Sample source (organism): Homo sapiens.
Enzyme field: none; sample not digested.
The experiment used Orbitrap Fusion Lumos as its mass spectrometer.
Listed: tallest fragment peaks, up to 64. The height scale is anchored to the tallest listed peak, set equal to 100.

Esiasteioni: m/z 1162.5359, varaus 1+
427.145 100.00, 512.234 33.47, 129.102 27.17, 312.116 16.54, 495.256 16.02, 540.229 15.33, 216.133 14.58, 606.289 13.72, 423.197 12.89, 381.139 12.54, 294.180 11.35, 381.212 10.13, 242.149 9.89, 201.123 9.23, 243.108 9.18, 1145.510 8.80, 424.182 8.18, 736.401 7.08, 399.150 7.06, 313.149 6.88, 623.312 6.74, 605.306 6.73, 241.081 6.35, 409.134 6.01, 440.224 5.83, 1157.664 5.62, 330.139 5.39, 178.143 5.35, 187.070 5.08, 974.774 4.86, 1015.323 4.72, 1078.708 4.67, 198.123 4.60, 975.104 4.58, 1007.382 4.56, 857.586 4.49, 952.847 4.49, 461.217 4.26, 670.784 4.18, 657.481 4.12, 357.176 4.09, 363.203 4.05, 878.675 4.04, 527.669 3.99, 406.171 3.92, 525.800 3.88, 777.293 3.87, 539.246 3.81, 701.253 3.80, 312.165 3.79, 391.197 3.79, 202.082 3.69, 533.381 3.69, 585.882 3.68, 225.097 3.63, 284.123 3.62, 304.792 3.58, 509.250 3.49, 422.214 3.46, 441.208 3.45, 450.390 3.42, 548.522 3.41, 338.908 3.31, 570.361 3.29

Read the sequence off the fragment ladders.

Taking the precursor at m/z 1162.5359 with its charge of 1+, we get a neutral mass of 1161.529 Da.

The y-ion series, read from the C-terminus, with a start of 19.018 (water plus a proton):
y2 294.180: +275.162 = a gap that fits F + K (order open)
y3 381.212: +87.032 = S
y4 495.256: +114.044 = N
y5 623.312: +128.056 = Q
y6 736.401: +113.089 = L/I
MH+ exceeds the last y ion by 426.13, corresponding to a stretch that the mass alone does not identify

b ladder as read from the N-terminus, with a proton (1.007) as the base:
b2 241.081: +240.074 = a gap that fits C + H (order open)
b3 312.116: +71.035 = A
b4 427.145: +115.029 = D
b5 540.229: +113.084 = L/I

The steps fix <240.074>ADLQNS<275.162>, where a mass stands for residues that they leave open. Any L could be I.

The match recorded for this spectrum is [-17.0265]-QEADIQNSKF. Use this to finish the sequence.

240.074 = [-17.0265]-QE (calculated 240.075)
275.162 = KF (calculated 275.163)
Calculated mass 1161.530 Da; observed 1161.529 Da.

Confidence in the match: confident, 99%
Identified fragments: 187.070 = internal-AD, 198.123 = internal-SK-18, 202.082 = internal-NS, 216.133 = internal-SK, 241.081 = b2, 242.149 = internal-IQ, 243.108 = internal-QN, 284.123 = a3, 294.180 = y2, 312.116 = b3, 330.139 = internal-QNS, 357.176 = internal-DIQ, 363.203 = y3-18, 381.212 = y3, 399.150 = a4, 427.145 = b4, 495.256 = y4, 512.234 = a5, 540.229 = b5, 605.306 = y5-18, 606.289 = y5-17, 623.312 = y5, 736.401 = y6, 1145.510 = parent-17